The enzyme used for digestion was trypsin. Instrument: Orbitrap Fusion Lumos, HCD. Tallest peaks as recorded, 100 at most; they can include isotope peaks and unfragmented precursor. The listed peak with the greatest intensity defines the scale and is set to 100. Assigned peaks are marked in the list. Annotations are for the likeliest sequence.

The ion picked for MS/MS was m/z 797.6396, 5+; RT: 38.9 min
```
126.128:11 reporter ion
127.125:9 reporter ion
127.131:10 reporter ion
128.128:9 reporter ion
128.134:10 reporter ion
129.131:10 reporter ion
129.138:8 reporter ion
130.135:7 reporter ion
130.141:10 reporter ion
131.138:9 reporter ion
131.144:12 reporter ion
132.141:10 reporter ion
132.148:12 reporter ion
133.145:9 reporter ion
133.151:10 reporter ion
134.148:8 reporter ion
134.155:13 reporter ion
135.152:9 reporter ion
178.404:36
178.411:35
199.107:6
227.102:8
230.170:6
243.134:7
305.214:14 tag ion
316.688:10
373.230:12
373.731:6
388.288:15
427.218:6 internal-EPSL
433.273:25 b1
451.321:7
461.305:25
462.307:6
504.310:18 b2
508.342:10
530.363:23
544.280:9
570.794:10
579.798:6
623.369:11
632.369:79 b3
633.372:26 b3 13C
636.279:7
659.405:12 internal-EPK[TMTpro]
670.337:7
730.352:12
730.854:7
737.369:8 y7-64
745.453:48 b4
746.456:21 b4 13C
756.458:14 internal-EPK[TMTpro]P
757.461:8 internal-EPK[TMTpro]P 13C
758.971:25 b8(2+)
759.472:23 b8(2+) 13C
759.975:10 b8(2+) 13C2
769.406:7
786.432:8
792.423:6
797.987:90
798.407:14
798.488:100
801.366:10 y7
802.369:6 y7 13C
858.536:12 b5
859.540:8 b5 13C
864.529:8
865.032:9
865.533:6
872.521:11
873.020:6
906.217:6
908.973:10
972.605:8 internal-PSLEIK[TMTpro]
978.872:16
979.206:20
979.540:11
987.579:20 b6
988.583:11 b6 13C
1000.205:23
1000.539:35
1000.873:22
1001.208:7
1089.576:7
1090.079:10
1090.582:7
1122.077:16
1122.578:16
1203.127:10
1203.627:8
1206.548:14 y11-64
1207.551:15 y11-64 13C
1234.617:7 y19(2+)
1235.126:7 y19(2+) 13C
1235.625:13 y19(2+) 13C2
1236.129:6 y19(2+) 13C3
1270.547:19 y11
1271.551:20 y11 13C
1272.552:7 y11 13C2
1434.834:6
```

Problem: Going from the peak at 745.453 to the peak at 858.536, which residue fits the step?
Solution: Between the peaks lies a gap of 113.083, matching leucine or isoleucine (L/I), for which the residue mass is 113.084.

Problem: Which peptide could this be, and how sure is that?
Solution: [TMTpro]-QAQILEPK[TMTpro]PEPSLEIK[TMTpro]PEQDGM[Oxidation]EHVGR - 99%

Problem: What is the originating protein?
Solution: Biotin--protein ligase (HLCS, P50747), residues 37 to 63.

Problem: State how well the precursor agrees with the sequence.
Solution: The calculated m/z equals 797.6394; accordingly, the error equals +0.2 ppm.

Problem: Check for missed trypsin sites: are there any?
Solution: No missed sites.